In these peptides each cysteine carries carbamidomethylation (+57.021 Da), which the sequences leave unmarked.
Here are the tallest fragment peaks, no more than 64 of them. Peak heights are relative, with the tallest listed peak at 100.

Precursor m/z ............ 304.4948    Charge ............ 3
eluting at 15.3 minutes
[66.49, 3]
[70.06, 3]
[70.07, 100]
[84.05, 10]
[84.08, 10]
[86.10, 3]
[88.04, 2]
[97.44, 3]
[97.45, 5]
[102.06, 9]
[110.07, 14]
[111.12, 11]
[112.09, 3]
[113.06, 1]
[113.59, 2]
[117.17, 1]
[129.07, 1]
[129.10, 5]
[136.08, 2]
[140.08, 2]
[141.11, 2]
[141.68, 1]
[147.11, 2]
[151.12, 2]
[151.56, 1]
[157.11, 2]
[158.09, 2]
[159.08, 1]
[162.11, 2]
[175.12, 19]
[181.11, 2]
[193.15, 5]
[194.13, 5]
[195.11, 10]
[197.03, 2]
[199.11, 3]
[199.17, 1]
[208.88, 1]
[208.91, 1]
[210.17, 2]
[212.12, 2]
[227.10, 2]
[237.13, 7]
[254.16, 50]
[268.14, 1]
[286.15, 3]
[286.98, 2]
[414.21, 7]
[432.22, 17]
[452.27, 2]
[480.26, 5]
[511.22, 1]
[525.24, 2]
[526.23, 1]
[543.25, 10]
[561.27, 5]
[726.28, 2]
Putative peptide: RPPEEQR
Estimated confidence: fairly confident, 95%
Explained intensity: 71%; Cleavages seen: 4 of 6; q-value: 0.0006; Protein match: Elongin-B (Elob, P62869); Taxon: Mus musculus; Precursor neutral mass: 910.463 Da
Ions assigned: 70.07 is imm(P), 254.16 is b2, 175.12 is y1, 432.22 is y3, 84.05 is imm(E-H2O), 195.11 is internal-PP, 543.25 is y4-H2O, 102.06 is imm(E), 414.21 is y3-H2O, 237.13 is b2-NH3, 561.27 is y4, 480.26 is b4, 112.09 is imm(R-NH3), 286.15 is y2-NH3, 199.11 is internal-PE-CO, 227.10 is internal-PE, 157.11 is y1-H2O, 158.09 is y1-NH3, 452.27 is a4

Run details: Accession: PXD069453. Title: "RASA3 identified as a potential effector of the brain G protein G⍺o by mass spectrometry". Sample origin: Mus musculus. Conditions of this sample: material: whole brain lysate immunoprecipitate; treatment: anti-Gαo IP, GDP; dose: 100 µM nucleotide; extract: gel plug in-gel tryptic digest. Proteins were proteolysed with trypsin. The mass spectrometer used was Q Exactive Plus, with HCD as the fragmentation method.